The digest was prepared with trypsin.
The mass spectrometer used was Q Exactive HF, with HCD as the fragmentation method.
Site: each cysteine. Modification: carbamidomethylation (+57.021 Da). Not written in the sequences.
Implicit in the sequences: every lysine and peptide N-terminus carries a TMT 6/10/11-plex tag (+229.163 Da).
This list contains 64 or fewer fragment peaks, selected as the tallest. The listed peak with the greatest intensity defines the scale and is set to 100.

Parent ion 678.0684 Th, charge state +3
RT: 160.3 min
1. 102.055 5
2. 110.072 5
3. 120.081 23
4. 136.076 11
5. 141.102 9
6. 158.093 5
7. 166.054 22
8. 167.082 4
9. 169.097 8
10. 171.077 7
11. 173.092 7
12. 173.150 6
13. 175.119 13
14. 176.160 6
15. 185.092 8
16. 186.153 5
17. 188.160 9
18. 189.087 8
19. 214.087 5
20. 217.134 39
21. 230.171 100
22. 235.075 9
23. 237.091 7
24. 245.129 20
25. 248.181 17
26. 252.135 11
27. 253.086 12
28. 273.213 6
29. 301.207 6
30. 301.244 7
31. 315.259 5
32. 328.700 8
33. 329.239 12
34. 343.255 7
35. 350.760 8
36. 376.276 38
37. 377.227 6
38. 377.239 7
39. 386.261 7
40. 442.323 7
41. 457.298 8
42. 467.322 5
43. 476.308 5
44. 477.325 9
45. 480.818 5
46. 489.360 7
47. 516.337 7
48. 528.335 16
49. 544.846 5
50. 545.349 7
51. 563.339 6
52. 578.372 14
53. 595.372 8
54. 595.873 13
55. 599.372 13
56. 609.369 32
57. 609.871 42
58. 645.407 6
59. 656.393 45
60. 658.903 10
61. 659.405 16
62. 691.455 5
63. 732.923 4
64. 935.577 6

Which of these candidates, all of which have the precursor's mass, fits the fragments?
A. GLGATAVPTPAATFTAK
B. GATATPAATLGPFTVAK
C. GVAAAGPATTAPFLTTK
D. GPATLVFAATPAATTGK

Option C. Counting the matched b and y ions gives 3 for A, 1 for B, 10 for C and 1 for D.

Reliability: 98%
Fragment matches: imm F at 120.081; intact tag at 230.171; y1 at 376.276; b2 at 386.261; b3 at 457.298; y2 at 477.325; b4 at 528.335; y3 at 578.372; b5 at 599.372; b6 at 656.393; y4 at 691.455; y6 at 935.577